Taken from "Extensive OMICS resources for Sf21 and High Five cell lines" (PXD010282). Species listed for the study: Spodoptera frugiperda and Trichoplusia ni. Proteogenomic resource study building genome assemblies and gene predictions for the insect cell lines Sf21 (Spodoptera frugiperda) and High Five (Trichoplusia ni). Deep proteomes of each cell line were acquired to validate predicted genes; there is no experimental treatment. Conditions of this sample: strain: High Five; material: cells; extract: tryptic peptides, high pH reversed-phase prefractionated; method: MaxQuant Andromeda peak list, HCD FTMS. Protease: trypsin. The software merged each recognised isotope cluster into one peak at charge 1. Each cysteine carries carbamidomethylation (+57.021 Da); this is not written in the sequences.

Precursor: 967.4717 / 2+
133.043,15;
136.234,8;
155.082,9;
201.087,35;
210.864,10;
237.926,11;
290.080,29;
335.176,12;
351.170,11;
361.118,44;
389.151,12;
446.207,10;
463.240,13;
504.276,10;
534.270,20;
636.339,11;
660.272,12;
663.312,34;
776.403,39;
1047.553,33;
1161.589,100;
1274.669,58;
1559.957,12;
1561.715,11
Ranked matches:
1. EAVCEALNSAILEAQGMK (almost certain)
PTMs: only the fixed ones | Precursor error: +0.2 ppm | Intensity explained: 84% | Bond coverage: 9 of 17 | Protein: Ran-binding protein 9 (LOC113505256, A0A7E5WU34) | Protein's organism: Trichoplusia ni | Observed mass: 1932.929 Da
Labelled peaks:
y3+: 335.176
y4+: 463.240
y5+: 534.270
y6+: 663.312
y7+: 776.403
y10+: 1047.553
y11+: 1161.589
y12+: 1274.669
b2+: 201.087
b6+: 660.272
y4-NH3+: 446.207
int(CE): 290.080
int(CEA): 361.118
int(VCE): 389.151
immonium C(cam): 133.043